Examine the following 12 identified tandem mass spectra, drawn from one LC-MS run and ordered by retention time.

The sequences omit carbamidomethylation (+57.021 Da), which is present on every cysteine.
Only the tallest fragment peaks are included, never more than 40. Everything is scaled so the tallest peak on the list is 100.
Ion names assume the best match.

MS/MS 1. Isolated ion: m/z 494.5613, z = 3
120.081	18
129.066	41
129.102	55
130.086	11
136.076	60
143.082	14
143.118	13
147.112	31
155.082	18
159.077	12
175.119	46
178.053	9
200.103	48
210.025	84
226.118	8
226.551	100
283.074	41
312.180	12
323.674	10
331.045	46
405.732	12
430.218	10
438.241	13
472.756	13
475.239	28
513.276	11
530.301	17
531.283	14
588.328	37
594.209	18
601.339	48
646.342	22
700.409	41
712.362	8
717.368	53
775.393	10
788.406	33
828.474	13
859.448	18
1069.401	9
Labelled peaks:
129.102: y(1)-H2O
147.112: y(1)
646.342: y(6)
594.209: b(5)
531.283: y(5)-H2O
130.086: y(1)-NH3
775.393: y(7)
323.674: y(6)^2
Potential peptides:
1. M[+15.9949]HGDHIEPDVSTK (90%)
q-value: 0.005
Protein match: DUF4438 domain-containing protein (CBS1_09880, A0AAE5XDD6)

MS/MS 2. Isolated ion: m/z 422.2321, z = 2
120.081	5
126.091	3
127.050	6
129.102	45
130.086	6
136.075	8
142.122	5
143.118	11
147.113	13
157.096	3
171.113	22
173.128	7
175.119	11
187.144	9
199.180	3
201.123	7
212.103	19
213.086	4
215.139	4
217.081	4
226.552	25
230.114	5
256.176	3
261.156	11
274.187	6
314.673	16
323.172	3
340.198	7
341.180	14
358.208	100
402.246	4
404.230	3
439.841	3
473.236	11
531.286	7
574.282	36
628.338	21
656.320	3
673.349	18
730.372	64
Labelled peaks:
358.208: y(3)
730.372: y(7)
129.102: y(1)-H2O
574.282: y(5)
171.113: b(2)
212.103: internal PN
673.349: y(6)
341.180: y(3)-NH3
147.113: y(1)
143.118: a(2)
261.156: y(2)
473.236: y(4)
173.128: internal VT-CO
340.198: y(3)-H2O
201.123: internal VT
130.086: y(1)-NH3
213.086: internal DP
217.081: internal TD
157.096: internal GV
656.320: y(6)-NH3
Potential peptides:
1. LGVTDPNK (99%)
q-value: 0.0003
Protein match: Carbohydrate family 9 binding domain-like (CBS1_04810, A0ABX5QRU5)

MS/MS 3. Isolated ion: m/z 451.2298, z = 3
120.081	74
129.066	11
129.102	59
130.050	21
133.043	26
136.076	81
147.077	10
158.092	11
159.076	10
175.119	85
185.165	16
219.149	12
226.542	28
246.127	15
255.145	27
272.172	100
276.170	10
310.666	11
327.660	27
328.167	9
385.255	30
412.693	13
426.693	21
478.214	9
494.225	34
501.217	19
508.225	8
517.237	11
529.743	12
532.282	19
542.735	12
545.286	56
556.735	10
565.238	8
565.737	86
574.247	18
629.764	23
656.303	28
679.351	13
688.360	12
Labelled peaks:
175.119: y(1)
120.081: Imm-F
656.303: b(6)-NH3
532.282: y(4)
679.351: y(5)
158.092: y(1)-NH3
276.170: b(2)
328.167: b(6)-H2O^2
Potential peptides:
1. FKENPGFQQTR (90%)
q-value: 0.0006
Protein match: DUF499 domain-containing protein (CBS1_02830, A0ABX5QQX0)

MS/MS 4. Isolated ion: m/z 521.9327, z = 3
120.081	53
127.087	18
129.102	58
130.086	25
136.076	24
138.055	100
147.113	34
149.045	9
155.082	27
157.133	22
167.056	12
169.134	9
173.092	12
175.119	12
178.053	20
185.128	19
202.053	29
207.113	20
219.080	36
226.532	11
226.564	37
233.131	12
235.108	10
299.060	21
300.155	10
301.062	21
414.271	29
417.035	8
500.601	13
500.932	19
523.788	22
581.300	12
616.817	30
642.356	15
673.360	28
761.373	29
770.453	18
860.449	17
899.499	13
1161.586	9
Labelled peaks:
129.102: y(1)-H2O
120.081: Imm-F
219.080: b(2)
147.113: y(1)
616.817: y(11)^2
414.271: y(4)
673.360: y(12)^2
155.082: b(2)-CH4SO
130.086: y(1)-NH3
523.788: y(9)^2
500.932: parent-CH4SO^3 M+1
770.453: y(7)
642.356: y(6)
500.601: parent-CH4SO^3
899.499: y(8)
581.300: y(10)^2
300.155: internal IAD
1161.586: y(10)
Potential peptides:
1. AM[+15.9949]IADFEKNNPGIK (99%)
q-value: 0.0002
Protein match: Sugar ABC transporter substrate-binding protein (CBS1_02555, A0ABX5QQX7)

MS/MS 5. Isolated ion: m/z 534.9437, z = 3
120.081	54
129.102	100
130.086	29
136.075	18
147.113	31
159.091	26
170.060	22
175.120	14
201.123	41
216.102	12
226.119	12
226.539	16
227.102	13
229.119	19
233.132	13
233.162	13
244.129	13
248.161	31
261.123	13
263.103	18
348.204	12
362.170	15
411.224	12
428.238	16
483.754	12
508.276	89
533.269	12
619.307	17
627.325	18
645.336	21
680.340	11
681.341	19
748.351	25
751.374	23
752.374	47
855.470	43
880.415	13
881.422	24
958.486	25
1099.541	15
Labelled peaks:
129.102: y(1)-H2O
508.276: y(4)
120.081: Imm-F
855.470: y(7)
201.123: internal DL-CO
248.161: y(2)
147.113: y(1)
130.086: y(1)-NH3
958.486: b(8)
748.351: b(6)
645.336: y(5)
229.119: internal DL
136.075: Imm-Y
627.325: y(5)-H2O
263.103: internal FD
619.307: b(5)
428.238: y(7)^2
1099.541: y(9)
362.170: internal PYT
244.129: b(2)
261.123: internal PY
227.102: b(2)-NH3
483.754: y(8)-H2O^2
411.224: y(3)
226.119: b(2)-H2O
348.204: internal PLH
Potential peptides:
1. KDLFDEPLHPYTK (99%)
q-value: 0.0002
Protein match: Peptide ABC transporter ATP-binding protein (CBS1_10015, A0ABX5QU85)

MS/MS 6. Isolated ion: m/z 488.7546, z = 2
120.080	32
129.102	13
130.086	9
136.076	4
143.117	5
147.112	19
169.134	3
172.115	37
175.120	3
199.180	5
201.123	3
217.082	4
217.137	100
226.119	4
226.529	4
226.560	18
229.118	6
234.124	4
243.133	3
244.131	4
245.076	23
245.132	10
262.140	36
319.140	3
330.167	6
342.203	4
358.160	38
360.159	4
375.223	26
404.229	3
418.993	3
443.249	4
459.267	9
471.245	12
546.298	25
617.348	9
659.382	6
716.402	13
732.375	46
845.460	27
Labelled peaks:
217.137: a(2)
732.375: y(6)
358.160: internal LDE
262.140: y(2)
845.460: y(7)
375.223: y(3)
245.076: internal DE
147.112: y(1)
129.102: y(1)-H2O
471.245: internal LDEI
245.132: b(2)
130.086: y(1)-NH3
617.348: y(5)
229.118: internal LD
244.131: y(2)-H2O
342.203: internal IID
217.082: internal DE-CO
360.159: b(3)
243.133: internal EI
201.123: internal LD-CO
Potential peptides:
1. MLDEIIDK (99%)
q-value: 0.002
Protein match: M18 family aminopeptidase (CBS1_02125, A0ABX5QQN0)

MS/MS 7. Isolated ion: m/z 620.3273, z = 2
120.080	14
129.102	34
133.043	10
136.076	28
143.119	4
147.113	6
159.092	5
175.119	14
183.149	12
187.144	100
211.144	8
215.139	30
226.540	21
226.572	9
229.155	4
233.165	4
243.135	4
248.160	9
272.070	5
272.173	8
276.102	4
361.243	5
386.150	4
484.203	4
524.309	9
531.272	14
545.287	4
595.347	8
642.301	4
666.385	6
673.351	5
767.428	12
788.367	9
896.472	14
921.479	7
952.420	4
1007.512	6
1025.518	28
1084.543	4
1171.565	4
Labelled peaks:
187.144: a(2)
129.102: y(1)-H2O
215.139: b(2)
1025.518: y(9)
136.076: Imm-Y
896.472: y(8)
767.428: y(7)
248.160: y(2)
524.309: y(4)
595.347: y(5)
666.385: y(6)
147.113: y(1)
1007.512: y(9)-H2O
361.243: y(3)
243.135: internal LE
Potential peptides:
1. TLEETAAYLTK (99%)
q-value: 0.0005
Protein match: PpiC domain-containing protein (CBS1_04910, A0ABX5QSI1)

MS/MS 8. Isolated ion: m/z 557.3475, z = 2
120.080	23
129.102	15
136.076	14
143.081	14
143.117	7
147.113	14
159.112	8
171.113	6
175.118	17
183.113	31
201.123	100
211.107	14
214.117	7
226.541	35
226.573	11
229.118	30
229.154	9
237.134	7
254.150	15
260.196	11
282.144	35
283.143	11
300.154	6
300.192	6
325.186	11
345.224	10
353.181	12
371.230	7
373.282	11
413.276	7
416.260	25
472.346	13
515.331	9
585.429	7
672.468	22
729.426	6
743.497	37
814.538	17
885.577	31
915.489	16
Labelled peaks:
201.123: a(2)
743.497: y(7)
282.144: b(3)-H2O
885.577: y(9)
229.118: b(2)
672.468: y(6)
814.538: y(8)
129.102: y(1)-H2O
143.081: internal AA
211.107: b(2)-H2O
147.113: y(1)
472.346: y(4)
353.181: b(4)-H2O
373.282: y(3)
260.196: y(2)
371.230: internal ASIV
585.429: y(5)
214.117: internal AAA
413.276: internal SIVL
143.117: internal VA-CO
300.192: internal SIV
171.113: internal VA
300.154: b(3)
Potential peptides:
1. EVAAASIVLLK (99%)
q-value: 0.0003
Protein match: beta-glucosidase (CBS1_03500, A0ABX5QRK7)

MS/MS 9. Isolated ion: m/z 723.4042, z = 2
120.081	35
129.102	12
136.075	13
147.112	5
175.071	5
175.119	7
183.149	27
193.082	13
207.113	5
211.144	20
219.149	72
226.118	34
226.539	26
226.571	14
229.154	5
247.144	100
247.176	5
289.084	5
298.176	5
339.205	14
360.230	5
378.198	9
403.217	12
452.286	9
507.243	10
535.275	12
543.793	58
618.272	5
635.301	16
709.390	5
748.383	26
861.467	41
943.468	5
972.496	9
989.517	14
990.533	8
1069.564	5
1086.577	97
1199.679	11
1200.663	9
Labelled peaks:
247.144: b(2)
1086.577: y(10)
219.149: a(2)
543.793: y(10)^2
861.467: y(8)
120.081: Imm-F
226.118: internal PQ
183.149: internal LP-CO
748.383: y(7)
211.144: internal LP
635.301: y(6)
989.517: y(9)
339.205: internal LPQ
129.102: y(1)-H2O
535.275: y(10)-NH3^2
1199.679: y(11)
507.243: y(5)
972.496: y(9)-NH3
452.286: internal LPQL
378.198: y(4)
360.230: b(3)
147.112: y(1)
1069.564: y(10)-NH3
618.272: y(6)-NH3
709.390: internal PQLLQE
Potential peptides:
1. VFLPQLLQESGSK (99%)
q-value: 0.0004
Protein match: protein-glutamate O-methyltransferase (CBS1_04440, A0ABX5QRG7)

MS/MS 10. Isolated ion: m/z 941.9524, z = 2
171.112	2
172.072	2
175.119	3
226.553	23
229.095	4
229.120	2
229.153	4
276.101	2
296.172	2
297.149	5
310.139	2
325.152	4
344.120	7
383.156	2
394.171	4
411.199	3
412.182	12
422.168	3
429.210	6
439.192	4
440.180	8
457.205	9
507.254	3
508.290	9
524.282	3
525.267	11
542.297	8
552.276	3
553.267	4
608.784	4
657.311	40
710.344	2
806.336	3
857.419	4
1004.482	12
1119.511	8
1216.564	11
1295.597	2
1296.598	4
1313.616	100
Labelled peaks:
1313.616: y(11)
657.311: y(11)^2
1004.482: y(8)
1216.564: y(10)
457.205: b(5)
508.290: y(4)
440.180: b(5)-NH3
1119.511: y(9)
344.120: internal DGNG
429.210: a(5)
1296.598: y(11)-NH3
857.419: y(7)
608.784: y(10)^2
439.192: b(5)-H2O
229.095: internal GNG
553.267: b(6)-NH3
552.276: b(6)-H2O
175.119: y(1)
1295.597: y(11)-H2O
710.344: y(6)
229.120: b(2)
171.112: internal GI
172.072: internal GN
310.139: internal PPD
383.156: b(4)-NH3
Potential peptides:
1. LDGNGIPPDFFSDVYAR (99%)
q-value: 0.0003
Protein match: ABC transporter substrate-binding protein (CBS1_09695, A0ABX5QTY2)

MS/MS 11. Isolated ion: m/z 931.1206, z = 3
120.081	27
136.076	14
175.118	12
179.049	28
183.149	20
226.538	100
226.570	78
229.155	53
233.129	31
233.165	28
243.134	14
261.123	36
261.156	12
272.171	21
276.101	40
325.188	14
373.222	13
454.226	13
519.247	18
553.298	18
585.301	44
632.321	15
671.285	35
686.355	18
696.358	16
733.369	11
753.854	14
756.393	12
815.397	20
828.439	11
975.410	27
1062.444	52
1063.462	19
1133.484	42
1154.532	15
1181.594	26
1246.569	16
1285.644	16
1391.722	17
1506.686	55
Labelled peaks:
1506.686: y(13)
1062.444: y(9)
585.301: y(5)
1133.484: y(10)
261.123: internal PY
233.129: internal PY-CO
233.165: a(2)
120.081: Imm-F
975.410: y(8)
272.171: y(2)
815.397: y(7)
553.298: internal PNLEV
686.355: y(6)
519.247: b(4)
1246.569: y(11)
1285.644: b(11)
632.321: b(5)
325.188: internal PNL
243.134: internal IE
753.854: y(13)^2
136.076: Imm-Y
373.222: y(3)
454.226: internal PNLE
261.156: b(2)
175.118: y(1)
733.369: b(6)
Potential peptides:
1. FIEEITPNLEVPYIASCETPDTPR (99%)
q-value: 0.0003
Protein match: Maltodextrin glycosyltransferase (CBS1_04655, A0ABX5QSK9)

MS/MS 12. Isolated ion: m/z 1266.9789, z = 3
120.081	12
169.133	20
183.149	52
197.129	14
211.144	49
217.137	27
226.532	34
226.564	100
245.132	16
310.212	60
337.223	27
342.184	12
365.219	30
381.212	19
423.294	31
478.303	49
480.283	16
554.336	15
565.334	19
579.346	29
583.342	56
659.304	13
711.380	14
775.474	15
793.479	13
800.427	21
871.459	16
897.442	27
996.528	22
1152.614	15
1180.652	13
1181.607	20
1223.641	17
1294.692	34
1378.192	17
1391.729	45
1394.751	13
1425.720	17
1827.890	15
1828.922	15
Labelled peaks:
310.212: internal PIV
1294.692: y(13)
423.294: internal PIVI
897.442: y(8)
217.137: a(2)
996.528: y(9)
1378.192: y(28)^2
1223.641: y(12)
245.132: b(2)
1827.890: y(18)
1152.614: y(11)
554.336: b(5)
711.380: y(7)
120.081: Imm-F
342.184: b(3)
Potential peptides:
1. IMPIVIFDDPALVGGNGYVGDDFVAAGVVWAVEHGAK (90%)
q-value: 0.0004
Protein match: Peptidase S8 (CBS1_04240, A0ABX5QRB4)

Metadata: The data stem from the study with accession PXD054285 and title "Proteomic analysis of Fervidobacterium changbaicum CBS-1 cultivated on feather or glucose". Derived from Fervidobacterium changbaicum. Sample details: strain: CBS-1; genome: CP026721. Peptides were generated by digestion with trypsin. The measurements were made on Orbitrap Exploris 480.